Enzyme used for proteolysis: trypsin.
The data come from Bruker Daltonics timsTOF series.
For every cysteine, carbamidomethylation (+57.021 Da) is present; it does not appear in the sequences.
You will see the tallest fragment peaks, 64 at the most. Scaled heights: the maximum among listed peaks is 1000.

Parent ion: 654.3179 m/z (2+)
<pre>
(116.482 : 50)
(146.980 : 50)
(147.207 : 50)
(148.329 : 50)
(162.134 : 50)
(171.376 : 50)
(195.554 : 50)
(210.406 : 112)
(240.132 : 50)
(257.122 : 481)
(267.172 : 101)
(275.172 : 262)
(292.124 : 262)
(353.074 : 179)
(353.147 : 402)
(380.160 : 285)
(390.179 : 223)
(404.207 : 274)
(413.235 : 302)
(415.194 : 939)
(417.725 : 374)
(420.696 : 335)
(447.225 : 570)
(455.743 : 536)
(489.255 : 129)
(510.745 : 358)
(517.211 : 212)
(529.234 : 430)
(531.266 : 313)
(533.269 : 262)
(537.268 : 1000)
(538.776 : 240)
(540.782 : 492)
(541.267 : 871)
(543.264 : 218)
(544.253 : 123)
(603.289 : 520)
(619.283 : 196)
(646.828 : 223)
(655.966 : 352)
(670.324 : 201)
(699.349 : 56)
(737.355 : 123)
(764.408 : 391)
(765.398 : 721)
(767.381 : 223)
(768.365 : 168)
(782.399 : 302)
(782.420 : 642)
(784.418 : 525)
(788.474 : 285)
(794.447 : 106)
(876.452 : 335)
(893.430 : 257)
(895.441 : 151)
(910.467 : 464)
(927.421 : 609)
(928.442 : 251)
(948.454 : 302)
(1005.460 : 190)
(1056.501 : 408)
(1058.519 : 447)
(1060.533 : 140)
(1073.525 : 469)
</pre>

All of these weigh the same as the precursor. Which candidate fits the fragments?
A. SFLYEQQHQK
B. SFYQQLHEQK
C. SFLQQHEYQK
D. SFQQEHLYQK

Answer B: SFYQQLHEQK.

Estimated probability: 98%
Interpreted peaks:
275.17 → y2
380.16 → b3-H2O
404.21 → y3
447.23 → y7-NH3 2+
455.74 → y7 2+
533.27 → internal YQQL
537.27 → y8 2+
541.27 → y4
764.41 → y6-H2O
765.40 → y6-NH3
767.38 → b6
782.42 → y6
893.43 → y7-NH3
910.47 → y7
1056.50 → y8-NH3
1073.53 → y8